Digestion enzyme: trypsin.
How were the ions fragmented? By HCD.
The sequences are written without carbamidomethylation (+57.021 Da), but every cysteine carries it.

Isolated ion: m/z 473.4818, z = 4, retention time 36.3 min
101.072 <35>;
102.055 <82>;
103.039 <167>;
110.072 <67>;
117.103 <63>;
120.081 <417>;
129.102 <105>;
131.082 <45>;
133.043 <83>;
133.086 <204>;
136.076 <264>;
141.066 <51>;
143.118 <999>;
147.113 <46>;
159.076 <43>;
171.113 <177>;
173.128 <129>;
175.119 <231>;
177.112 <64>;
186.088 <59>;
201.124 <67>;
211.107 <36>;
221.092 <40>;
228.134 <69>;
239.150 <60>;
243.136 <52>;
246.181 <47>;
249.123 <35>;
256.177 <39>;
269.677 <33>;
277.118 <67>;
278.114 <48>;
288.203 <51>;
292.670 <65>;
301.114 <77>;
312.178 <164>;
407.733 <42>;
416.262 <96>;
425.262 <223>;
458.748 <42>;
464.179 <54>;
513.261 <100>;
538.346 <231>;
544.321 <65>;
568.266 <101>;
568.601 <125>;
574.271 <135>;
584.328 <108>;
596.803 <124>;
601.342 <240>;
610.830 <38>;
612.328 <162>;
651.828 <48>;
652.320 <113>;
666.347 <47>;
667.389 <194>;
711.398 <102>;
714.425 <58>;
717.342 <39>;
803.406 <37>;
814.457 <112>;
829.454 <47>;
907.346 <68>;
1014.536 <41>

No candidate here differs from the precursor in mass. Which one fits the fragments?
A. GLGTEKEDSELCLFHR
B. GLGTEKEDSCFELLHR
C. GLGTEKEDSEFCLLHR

Chosen: B (GLGTEKEDSCFELLHR).

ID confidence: 0.99
Annotated peaks: immonium E = 102.055, immonium H = 110.072, immonium F = 120.081, int GT-CO = 131.082, immonium C(cam) = 133.043, int GT-H2O = 141.066, a2 = 143.118, int GT = 159.076, b2 = 171.113, y1 = 175.119, b3 = 228.134, int EL = 243.136, int FE-CO = 249.123, y4++ = 269.677, int FE = 277.118, y2 = 312.178, y6++ = 407.733, y3 = 425.262, y4 = 538.346, y14+++ = 574.271, y5 = 667.389, y11++ = 717.342, y6 = 814.457
Looks chimeric with: VRPCVVYGGADIGQQIR [z=4] - b2 = 256.177, y2 = 288.203, y3 = 416.262, b4 = 513.261, y4 = 544.321, y5 = 601.342, b5 = 612.328, b6 = 711.398, y6 = 714.425, y7 = 829.454, y10 = 1014.536